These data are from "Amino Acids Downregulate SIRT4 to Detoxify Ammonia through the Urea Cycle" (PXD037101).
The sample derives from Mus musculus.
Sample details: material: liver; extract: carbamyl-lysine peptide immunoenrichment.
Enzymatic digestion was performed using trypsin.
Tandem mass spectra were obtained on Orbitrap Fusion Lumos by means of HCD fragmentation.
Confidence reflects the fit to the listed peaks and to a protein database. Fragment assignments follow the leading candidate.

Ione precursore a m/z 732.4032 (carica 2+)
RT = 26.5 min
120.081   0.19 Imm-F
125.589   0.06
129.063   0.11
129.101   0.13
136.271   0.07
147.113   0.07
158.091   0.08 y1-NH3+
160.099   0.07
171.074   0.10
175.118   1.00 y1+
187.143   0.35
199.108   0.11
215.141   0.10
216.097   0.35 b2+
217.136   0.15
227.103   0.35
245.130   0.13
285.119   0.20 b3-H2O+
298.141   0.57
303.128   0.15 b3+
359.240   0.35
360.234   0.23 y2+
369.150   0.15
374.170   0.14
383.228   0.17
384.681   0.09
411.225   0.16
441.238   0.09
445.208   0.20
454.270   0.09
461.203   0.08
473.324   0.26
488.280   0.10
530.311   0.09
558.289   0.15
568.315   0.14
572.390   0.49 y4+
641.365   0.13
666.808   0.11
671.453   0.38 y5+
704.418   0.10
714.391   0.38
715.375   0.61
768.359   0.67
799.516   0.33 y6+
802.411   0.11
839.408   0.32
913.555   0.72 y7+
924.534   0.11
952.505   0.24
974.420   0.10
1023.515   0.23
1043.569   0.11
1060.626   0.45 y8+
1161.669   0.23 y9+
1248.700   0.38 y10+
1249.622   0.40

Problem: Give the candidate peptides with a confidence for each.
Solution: TNSTFNQVVLK(cam)R
Match probability: 0.90

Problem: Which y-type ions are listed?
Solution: y1, y2, y4, y5, y6, y7, y8, y9 and y10.

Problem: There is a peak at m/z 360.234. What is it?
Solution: The peak at m/z 360.234 is assigned to y2+, which represents the last 2 residues (KR), charge 1+.